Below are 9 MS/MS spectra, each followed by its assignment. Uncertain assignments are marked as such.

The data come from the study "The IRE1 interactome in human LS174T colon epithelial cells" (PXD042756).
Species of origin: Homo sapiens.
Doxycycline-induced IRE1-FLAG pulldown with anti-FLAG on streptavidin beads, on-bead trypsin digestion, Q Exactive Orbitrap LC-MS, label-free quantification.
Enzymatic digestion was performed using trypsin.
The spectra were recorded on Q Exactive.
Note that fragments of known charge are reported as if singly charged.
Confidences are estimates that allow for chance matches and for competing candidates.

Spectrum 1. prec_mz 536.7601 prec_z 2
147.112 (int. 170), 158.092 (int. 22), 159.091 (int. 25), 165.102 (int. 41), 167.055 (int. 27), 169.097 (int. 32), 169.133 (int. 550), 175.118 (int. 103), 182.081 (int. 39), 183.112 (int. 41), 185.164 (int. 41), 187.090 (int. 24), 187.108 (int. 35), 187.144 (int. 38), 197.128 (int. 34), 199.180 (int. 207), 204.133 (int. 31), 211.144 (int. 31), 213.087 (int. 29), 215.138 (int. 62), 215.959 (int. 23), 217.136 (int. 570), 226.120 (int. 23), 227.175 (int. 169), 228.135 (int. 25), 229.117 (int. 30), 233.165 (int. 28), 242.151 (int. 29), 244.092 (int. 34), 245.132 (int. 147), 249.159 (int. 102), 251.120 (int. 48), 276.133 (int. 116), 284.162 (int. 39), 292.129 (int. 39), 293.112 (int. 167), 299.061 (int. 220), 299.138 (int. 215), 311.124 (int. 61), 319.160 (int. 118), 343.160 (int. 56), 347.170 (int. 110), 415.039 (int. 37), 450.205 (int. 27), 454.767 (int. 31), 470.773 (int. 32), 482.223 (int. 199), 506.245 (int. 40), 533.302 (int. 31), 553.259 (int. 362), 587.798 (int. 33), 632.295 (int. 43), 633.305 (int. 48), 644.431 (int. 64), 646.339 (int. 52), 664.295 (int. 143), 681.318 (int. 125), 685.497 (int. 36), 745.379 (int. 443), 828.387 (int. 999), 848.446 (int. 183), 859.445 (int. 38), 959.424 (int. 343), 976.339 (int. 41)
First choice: IMFQAYGDK
ID confidence: almost certain, 99%
Alternative assignments: none
Share of listed intensity explained: 47%
Observed mass: 1071.506 Da
Assigned peaks: 147.112 [y1], 217.136 [a2], 245.132 [b2], 276.133 [internal-FQ], 292.129 [internal-AYG], 319.160 [y3], 347.170 [internal-FQA], 482.223 [y4], 553.259 [y5], 664.295 [y6-NH3], 681.318 [y6], 828.387 [y7], 959.424 [y8]

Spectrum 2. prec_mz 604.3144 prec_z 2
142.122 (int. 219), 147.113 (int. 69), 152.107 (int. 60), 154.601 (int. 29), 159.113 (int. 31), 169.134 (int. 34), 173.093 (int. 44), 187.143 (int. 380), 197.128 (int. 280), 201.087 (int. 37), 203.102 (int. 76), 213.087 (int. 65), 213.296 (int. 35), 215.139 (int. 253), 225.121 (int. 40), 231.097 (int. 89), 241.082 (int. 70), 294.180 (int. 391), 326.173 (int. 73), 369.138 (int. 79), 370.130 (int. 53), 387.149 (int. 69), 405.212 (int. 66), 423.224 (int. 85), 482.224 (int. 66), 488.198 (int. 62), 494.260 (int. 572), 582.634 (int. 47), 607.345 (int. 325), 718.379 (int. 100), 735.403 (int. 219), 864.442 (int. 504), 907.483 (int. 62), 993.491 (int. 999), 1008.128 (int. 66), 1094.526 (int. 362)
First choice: LTEEQIAEFK
ID confidence: almost certain, 99%
Alternative assignments: none
Share of listed intensity explained: 86%
Observed mass: 1206.614 Da
Assigned peaks: 147.113 [y1], 173.093 [internal-AE-CO], 187.143 [a2], 197.128 [b2-H2O], 201.087 [internal-AE], 203.102 [internal-TE-CO], 213.087 [internal-TE-H2O], 215.139 [b2], 231.097 [internal-TE], 294.180 [y2], 326.173 [b3-H2O], 369.138 [internal-EEQ-H2O], 387.149 [internal-EEQ], 405.212 [y3-H2O], 423.224 [y3], 488.198 [internal-TEEQ], 494.260 [y4], 607.345 [y5], 718.379 [y6-NH3], 735.403 [y6], 864.442 [y7], 993.491 [y8], 1094.526 [y9]

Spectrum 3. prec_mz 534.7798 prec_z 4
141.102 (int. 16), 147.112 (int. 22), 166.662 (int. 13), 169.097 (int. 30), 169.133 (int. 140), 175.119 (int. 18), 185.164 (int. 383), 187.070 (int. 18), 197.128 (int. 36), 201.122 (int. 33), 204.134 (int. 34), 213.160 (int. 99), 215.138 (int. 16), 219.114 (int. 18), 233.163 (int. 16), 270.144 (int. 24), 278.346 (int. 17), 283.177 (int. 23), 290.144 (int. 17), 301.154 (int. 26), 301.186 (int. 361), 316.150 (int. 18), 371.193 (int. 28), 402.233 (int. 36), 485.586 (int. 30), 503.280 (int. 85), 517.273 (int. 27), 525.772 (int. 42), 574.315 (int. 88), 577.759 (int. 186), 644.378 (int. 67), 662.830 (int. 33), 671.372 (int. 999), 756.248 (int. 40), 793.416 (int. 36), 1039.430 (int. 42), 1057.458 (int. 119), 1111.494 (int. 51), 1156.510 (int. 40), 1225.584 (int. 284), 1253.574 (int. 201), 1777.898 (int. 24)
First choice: LVADLFHDDKDPVPATTPGK
ID confidence: highly likely, 90%
Alternative assignments: none
Share of listed intensity explained: 63%
Observed mass: 2135.090 Da
Assigned peaks: 141.102 [internal-PA-CO], 147.112 [y1], 169.097 [internal-PA], 169.133 [internal-PV-CO], 185.164 [a2], 187.070 [internal-AD], 197.128 [internal-PV], 204.134 [y2], 213.160 [b2], 270.144 [internal-PAT], 283.177 [y3-H2O], 301.186 [y3], 371.193 [internal-PATT], 402.233 [y4], 503.280 [y5], 574.315 [y6], 671.372 [y7]

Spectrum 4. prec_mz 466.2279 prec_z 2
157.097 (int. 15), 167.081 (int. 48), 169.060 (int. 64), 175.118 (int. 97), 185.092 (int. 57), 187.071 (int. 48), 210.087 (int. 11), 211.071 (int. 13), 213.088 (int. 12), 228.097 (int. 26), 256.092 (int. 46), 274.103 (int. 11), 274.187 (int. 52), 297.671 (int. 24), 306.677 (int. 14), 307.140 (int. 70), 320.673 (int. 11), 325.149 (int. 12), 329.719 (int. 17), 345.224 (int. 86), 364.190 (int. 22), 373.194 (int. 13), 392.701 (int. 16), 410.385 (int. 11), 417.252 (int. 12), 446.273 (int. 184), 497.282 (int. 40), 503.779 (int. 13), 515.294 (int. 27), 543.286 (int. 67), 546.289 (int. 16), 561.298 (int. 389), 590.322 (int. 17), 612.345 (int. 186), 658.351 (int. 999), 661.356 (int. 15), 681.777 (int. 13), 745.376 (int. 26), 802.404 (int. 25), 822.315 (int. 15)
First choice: EGSPS[Formyl]TAVR
ID confidence: highly likely, 90%
Alternative assignments: none
Share of listed intensity explained: 81%
Observed mass: 930.441 Da
Assigned peaks: 157.097 [internal-SP-CO], 167.081 [internal-SP-H2O], 169.060 [b2-H2O], 175.118 [y1], 185.092 [internal-SP], 187.071 [b2], 213.088 [internal-PS[Formyl]], 256.092 [b3-H2O], 274.103 [b3], 274.187 [y2], 320.673 [y6-H2O(2+)], 345.224 [y3], 364.190 [y7-H2O(2+)], 373.194 [y7(2+)], 392.701 [y8-H2O(2+)], 446.273 [y4], 543.286 [y5-H2O], 561.298 [y5], 658.351 [y6], 745.376 [y7], 802.404 [y8]

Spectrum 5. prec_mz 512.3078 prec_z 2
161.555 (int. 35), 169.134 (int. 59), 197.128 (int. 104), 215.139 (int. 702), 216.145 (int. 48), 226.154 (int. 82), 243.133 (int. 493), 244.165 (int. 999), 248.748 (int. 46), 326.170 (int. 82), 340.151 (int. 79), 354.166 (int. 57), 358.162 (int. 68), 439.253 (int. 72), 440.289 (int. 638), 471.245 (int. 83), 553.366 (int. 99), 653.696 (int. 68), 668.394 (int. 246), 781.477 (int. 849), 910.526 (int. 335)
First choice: IEIDIPVPK
ID confidence: almost certain, 99%
Alternative assignments: none
Share of listed intensity explained: 95%
Observed mass: 1022.601 Da
Assigned peaks: 169.134 [internal-PV-CO], 197.128 [internal-PV], 215.139 [a2], 226.154 [y2-H2O], 243.133 [b2], 244.165 [y2], 326.170 [internal-DIP], 340.151 [internal-EID-H2O], 358.162 [internal-EID], 439.253 [internal-IDIP], 440.289 [y4], 471.245 [b4], 553.366 [y5], 668.394 [y6], 781.477 [y7], 910.526 [y8]

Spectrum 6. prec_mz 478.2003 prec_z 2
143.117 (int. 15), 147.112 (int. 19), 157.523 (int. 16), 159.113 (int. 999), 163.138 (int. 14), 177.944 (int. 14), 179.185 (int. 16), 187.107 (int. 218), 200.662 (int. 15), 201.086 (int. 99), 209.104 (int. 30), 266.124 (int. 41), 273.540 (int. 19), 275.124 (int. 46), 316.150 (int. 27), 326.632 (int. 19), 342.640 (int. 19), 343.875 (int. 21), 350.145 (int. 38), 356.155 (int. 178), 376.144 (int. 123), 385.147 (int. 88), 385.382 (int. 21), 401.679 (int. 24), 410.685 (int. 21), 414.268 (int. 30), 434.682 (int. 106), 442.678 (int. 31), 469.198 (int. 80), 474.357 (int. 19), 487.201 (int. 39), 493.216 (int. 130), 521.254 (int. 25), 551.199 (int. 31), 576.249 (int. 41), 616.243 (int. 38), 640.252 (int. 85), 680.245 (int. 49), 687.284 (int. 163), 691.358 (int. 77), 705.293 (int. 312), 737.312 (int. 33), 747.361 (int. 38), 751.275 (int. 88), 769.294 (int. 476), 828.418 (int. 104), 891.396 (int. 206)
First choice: SVEM[Oxidation]HHEA
ID confidence: almost certain, 99%
Alternative assignments: none
Share of listed intensity explained: 73%
Observed mass: 954.386 Da
Assigned peaks: 159.113 [a2], 187.107 [b2], 201.086 [y2-H2O], 275.124 [internal-HH], 316.150 [b3], 356.155 [y3], 376.144 [y6-H2O(2+)], 385.147 [y6(2+)], 434.682 [y7(2+)], 469.198 [p-H2O(2+)], 493.216 [y4], 551.199 [internal-EM[Oxidation]HH], 576.249 [y5-CH4SO], 640.252 [y5], 705.293 [y6-CH4SO], 737.312 [b6], 751.275 [y6-H2O], 769.294 [y6]

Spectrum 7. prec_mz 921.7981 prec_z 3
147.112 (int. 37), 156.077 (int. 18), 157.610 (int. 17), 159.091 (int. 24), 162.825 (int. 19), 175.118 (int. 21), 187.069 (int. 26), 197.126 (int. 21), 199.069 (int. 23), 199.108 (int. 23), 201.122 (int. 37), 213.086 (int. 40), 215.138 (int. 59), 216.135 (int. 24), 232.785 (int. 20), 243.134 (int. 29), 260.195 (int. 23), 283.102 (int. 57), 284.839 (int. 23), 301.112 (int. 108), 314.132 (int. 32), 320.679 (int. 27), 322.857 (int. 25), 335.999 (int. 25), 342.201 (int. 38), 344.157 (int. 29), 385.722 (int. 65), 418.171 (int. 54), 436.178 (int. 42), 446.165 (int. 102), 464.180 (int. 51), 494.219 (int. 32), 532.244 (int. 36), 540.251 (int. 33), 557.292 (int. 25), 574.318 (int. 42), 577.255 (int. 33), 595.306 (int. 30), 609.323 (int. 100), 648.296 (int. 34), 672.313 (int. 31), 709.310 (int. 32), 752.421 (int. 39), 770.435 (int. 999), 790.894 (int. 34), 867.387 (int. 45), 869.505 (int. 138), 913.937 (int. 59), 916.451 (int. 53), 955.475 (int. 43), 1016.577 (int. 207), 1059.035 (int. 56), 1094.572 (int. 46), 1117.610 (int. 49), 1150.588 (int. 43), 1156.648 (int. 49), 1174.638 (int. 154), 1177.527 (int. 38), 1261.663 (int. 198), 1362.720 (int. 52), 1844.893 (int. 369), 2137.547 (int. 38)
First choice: EGNYLASKPDTPQTSGTFVPVANELK
ID confidence: almost certain, 99%
Alternative assignments: none
Share of listed intensity explained: 63%
Observed mass: 2762.372 Da
Assigned peaks: 147.112 [y1], 187.069 [b2], 197.126 [internal-VP], 199.108 [internal-TP], 213.086 [internal-PD], 216.135 [internal-SK], 243.134 [y4-H2O(2+)], 260.195 [y2], 283.102 [b3-H2O], 301.112 [b3], 314.132 [internal-PDT], 385.722 [y7(2+)], 436.178 [a4], 446.165 [b4-H2O], 464.180 [b4], 557.292 [y5-NH3], 574.318 [y5], 577.255 [b5], 648.296 [b6], 752.421 [y7-H2O], 770.435 [y7], 869.505 [y8], 1016.577 [y9], 1117.610 [y10], 1150.588 [y22(2+)], 1174.638 [y11], 1261.663 [y12], 1362.720 [y13]

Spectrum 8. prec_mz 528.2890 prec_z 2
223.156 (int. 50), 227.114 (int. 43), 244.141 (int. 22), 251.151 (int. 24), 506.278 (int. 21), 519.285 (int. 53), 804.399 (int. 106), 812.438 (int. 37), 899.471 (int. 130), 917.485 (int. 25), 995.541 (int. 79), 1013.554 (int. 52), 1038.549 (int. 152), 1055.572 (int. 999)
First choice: RSRPETGRP
ID confidence: more likely than not, 70%
Alternative assignments: none
Observed mass: 1054.563 Da
Assigned peaks: 227.114 [b2-NH3], 244.141 [b2], 519.285 [p-H2O(2+)], 812.438 [y7], 899.471 [y8], 1055.572 [p]

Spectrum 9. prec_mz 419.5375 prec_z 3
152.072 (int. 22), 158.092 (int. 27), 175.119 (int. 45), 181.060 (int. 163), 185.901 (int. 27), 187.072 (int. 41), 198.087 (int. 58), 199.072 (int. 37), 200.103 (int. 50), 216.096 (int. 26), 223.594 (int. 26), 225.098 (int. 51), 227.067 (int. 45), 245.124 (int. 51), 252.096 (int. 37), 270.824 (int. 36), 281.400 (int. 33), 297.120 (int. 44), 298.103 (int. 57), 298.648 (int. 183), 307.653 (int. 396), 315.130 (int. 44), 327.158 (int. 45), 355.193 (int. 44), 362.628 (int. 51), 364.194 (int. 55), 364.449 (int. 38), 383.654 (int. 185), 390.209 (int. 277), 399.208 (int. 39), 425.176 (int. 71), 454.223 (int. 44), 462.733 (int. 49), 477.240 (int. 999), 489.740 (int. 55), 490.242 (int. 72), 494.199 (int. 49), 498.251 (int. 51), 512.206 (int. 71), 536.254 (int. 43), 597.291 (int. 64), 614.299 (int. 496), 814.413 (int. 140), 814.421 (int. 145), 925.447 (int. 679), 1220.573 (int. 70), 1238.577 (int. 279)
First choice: QDAQSLHSGASR
ID confidence: almost certain, 99%
Alternative assignments: none
Share of listed intensity explained: 71%
Observed mass: 1255.591 Da
Assigned peaks: 158.092 [y1-NH3], 175.119 [y1], 187.072 [internal-DA], 200.103 [internal-AQ], 216.096 [a2], 225.098 [internal-HS], 227.067 [b2-NH3], 245.124 [y2-NH3], 297.120 [b3-H2O], 298.103 [b3-NH3], 298.648 [y6-H2O(2+)], 307.653 [y6(2+)], 315.130 [b3], 355.193 [y7-H2O(2+)], 364.194 [y7(2+)], 390.209 [y4], 425.176 [b4-H2O], 462.733 [y9-H2O(2+)], 477.240 [y5], 498.251 [y10-H2O(2+)], 512.206 [b5-H2O], 614.299 [y6], 814.413 [y8], 925.447 [y9-NH3]